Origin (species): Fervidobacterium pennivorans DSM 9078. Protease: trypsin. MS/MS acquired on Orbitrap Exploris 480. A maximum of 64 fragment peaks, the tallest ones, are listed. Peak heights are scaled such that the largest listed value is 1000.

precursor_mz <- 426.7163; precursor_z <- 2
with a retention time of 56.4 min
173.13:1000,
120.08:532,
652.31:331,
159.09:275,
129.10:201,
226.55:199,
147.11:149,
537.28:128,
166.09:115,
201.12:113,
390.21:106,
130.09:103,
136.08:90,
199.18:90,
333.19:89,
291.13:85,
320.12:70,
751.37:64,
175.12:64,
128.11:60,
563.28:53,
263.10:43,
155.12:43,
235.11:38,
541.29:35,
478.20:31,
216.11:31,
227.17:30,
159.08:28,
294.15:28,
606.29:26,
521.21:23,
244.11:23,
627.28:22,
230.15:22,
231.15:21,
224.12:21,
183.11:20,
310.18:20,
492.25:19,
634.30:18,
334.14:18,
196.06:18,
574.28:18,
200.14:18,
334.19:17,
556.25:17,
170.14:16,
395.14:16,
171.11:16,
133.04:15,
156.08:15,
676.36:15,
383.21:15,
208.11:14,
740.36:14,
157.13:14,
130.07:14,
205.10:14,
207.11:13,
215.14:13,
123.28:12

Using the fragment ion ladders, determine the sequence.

The precursor sits at m/z 426.7163 with charge 2+, so the neutral mass is 851.418 Da.

y series | from C-terminus | start H2O + H+ (19.018):
y1 147.11: +128.09 = K
y2 333.19: +186.08 = W
y3 390.21: +57.02 = G
y4 537.28: +147.07 = F
y5 652.31: +115.03 = D
y6 751.37: +99.06 = V
Last y ion to whole peptide (MH+): 101.06 = T

The matching peptide is TVDFGWK; 851.418 Da is its calculated mass.

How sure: confident
Peak annotations:
120.08  Imm-F
129.10  y1-H2O
130.09  y1-NH3
147.11  y1
159.09  Imm-W
173.13  a2
183.11  b2-H2O
201.12  b2
205.10  int(FG)
216.11  int(GW-CO)
235.11  int(DF-CO)
244.11  int(GW)
263.10  int(DF)
320.12  int(DFG)
333.19  y2
390.21  y3
537.28  y4
634.30  y5-H2O
652.31  y5
751.37  y6